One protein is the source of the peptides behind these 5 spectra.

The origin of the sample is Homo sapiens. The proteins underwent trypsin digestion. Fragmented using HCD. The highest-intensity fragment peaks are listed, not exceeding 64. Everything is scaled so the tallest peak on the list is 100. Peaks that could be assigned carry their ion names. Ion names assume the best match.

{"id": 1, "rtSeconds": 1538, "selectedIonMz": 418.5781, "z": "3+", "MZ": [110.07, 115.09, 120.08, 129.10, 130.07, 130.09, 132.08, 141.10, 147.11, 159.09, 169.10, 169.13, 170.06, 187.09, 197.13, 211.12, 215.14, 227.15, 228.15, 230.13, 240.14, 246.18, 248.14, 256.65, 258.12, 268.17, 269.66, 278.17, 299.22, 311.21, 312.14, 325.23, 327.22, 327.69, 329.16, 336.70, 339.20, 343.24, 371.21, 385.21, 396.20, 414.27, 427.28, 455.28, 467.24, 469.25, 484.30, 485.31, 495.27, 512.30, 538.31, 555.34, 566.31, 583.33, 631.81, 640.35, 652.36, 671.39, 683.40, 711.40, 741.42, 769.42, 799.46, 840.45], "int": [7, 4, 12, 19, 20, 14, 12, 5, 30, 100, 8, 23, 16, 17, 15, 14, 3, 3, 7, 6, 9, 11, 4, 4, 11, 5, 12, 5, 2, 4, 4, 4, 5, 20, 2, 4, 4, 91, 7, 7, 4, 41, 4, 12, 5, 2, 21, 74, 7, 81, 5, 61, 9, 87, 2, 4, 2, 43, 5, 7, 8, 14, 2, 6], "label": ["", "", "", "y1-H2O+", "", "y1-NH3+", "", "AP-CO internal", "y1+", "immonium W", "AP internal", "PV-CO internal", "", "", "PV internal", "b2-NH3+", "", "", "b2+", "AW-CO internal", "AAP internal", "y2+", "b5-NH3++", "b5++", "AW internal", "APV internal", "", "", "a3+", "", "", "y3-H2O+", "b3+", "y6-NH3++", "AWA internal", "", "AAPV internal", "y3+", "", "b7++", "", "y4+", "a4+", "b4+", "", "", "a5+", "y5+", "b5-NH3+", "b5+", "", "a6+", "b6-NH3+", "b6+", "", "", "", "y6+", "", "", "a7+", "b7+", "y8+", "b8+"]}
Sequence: ARVQGAWAAPVK - 99%

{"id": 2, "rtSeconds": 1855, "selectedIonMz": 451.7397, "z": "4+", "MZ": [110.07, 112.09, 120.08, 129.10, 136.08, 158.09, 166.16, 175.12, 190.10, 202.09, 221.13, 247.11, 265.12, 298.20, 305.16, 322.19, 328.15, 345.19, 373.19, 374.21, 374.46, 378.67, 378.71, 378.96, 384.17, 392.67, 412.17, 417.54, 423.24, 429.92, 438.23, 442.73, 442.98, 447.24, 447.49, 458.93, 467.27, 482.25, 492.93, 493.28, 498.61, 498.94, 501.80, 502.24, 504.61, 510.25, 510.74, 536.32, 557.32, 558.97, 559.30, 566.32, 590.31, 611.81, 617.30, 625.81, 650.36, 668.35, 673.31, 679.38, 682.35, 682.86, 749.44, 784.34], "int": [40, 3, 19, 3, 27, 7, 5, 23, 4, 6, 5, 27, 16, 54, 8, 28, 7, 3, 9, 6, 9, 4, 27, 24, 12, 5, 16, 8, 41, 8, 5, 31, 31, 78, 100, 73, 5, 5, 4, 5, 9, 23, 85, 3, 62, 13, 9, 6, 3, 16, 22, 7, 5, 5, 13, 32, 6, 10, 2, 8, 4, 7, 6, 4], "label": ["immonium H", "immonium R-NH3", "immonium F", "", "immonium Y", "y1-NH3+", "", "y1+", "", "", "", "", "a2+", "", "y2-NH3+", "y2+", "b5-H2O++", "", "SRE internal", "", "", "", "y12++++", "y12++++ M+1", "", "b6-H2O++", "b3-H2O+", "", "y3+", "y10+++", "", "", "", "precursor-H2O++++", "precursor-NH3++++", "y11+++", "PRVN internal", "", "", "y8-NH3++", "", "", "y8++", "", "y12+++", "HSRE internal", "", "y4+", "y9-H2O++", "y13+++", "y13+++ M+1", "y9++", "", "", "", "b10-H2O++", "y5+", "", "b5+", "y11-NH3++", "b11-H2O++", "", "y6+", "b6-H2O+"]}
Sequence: EYHSREPRVNLTFR - 99%

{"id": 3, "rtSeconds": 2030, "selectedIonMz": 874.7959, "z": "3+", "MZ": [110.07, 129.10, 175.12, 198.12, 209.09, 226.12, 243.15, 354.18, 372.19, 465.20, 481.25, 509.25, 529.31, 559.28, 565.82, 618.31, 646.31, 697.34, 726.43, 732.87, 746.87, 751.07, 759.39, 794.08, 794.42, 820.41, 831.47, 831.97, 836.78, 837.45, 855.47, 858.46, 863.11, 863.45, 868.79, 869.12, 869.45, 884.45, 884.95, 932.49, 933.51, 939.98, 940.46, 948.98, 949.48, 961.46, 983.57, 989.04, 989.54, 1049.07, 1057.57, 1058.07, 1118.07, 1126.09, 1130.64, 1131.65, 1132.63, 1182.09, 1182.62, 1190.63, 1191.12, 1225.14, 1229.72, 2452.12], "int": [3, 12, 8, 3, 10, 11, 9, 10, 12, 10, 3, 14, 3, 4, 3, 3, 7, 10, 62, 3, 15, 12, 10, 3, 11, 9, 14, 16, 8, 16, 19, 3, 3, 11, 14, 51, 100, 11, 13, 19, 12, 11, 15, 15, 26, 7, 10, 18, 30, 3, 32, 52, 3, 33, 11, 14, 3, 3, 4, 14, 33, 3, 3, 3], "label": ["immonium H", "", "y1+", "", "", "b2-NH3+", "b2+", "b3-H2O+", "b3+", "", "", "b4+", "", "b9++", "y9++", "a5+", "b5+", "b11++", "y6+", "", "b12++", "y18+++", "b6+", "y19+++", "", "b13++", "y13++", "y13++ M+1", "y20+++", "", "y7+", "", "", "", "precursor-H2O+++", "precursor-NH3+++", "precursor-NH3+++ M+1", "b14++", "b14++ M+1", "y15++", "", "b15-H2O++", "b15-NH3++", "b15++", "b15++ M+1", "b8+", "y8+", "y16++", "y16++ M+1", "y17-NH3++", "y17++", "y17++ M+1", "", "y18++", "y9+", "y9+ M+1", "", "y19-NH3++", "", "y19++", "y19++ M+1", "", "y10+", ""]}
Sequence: NKEHHLSDREFVFKEPQQVVR - 99%

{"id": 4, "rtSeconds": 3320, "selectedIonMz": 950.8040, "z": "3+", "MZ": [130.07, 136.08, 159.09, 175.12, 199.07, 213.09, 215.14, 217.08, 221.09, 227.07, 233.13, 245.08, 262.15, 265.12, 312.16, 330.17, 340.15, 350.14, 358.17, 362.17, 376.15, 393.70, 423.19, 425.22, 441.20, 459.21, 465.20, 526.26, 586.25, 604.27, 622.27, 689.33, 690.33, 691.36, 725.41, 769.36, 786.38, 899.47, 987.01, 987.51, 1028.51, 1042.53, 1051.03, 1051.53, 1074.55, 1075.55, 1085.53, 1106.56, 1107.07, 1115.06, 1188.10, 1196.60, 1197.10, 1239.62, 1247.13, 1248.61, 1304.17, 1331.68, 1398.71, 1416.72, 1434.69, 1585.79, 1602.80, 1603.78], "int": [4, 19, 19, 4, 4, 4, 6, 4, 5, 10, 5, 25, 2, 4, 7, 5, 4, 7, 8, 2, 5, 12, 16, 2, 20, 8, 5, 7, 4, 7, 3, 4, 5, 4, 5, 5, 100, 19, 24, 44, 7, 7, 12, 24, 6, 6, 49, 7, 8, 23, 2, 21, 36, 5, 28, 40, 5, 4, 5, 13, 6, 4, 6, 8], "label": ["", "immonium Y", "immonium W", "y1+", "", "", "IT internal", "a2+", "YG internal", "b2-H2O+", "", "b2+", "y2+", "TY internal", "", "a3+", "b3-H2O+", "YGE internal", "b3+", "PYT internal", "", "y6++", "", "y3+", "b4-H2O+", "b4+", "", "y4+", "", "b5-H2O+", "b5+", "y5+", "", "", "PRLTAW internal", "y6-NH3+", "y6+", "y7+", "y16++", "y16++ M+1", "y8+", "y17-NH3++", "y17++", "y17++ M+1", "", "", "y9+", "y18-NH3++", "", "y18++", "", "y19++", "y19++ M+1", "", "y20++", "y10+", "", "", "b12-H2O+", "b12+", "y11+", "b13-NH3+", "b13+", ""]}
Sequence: EDITYQQPRLTAWYGELPYTYSR - 99%

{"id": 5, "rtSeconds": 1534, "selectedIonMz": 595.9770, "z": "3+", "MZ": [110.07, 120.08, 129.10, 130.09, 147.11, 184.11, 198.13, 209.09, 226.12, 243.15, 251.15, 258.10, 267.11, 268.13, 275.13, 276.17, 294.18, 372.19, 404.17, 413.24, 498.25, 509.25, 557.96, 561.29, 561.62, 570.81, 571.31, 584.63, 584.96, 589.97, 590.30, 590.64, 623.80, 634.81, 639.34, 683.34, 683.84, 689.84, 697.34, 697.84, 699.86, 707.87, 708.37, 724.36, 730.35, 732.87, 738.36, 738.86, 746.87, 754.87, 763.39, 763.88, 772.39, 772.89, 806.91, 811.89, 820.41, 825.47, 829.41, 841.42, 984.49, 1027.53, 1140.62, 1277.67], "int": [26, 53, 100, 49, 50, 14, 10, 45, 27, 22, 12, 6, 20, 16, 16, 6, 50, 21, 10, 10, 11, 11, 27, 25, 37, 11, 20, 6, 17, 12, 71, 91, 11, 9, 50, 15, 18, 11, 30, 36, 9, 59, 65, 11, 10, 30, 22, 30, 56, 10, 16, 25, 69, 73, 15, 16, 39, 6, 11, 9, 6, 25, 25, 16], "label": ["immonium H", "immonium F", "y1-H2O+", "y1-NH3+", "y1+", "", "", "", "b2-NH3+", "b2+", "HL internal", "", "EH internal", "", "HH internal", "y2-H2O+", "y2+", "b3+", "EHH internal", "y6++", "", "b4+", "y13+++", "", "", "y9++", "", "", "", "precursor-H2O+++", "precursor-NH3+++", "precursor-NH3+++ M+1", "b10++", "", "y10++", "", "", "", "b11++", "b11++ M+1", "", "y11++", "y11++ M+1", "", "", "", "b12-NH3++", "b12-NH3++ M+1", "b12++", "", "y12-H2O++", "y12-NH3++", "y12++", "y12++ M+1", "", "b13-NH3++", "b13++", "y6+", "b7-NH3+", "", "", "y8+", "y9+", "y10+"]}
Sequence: NKEHHLSDREFVFK - 99%

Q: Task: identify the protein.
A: Alpha-ketoglutarate-dependent dioxygenase alkB homolog 3 (ALKBH3, Q96Q83).

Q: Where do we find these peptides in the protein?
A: ARVQGAWAAPVK (8-19), NKEHHLSDREFVFK (44-57), NKEHHLSDREFVFKEPQQVVR (44-64), EDITYQQPRLTAWYGELPYTYSR (123-145), EYHSREPRVNLTFR (262-275).

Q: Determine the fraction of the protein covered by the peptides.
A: covered=70; length=286 residues; coverage=24%